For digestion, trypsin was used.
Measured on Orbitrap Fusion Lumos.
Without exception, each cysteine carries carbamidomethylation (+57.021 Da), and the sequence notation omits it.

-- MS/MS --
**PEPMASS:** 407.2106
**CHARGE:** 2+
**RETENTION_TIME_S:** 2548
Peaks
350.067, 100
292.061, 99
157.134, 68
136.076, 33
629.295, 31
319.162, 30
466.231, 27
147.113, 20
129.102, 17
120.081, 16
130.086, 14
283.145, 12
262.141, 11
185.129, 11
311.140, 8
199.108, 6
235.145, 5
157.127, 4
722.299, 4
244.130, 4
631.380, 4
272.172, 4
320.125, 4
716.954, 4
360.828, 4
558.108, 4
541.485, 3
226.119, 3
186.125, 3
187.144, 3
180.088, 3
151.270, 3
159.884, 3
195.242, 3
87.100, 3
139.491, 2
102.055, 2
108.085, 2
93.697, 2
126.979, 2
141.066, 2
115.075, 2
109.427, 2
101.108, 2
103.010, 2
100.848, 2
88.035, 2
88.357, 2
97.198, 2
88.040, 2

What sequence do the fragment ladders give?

Precursor record: m/z 407.2106 | charge 2+ | neutral mass 812.407 Da.

y ions in order from the C-terminus, measured from water plus a proton (19.018):
y1 147.113: +128.095 = K
y2 262.141: +115.028 = D
y3 319.162: +57.021 = G
y4 466.231: +147.069 = F
y5 629.295: +163.064 = Y
What remains between the final y ion and the whole peptide (MH+)? 184.12 = perhaps A + L/I (order unknown)

Combined: [184.12 Da]YFGDK. These steps give only the mass of each gap.

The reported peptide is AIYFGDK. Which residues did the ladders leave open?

- AI: calculated 184.121, observed 184.12
Calculated mass 812.407 Da; observed 812.407 Da.

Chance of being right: 99%
Identified fragments:
mz,ion
88.04,imm D
101.11,imm K
120.08,imm F
129.10,y1-H2O
130.09,y1-NH3
136.08,imm Y
147.11,y1
157.13,a2
185.13,b2
244.13,y2-H2O
262.14,y2
283.15,YF-CO internal
311.14,YF internal
319.16,y3
320.13,FGD internal
466.23,y4
629.30,y5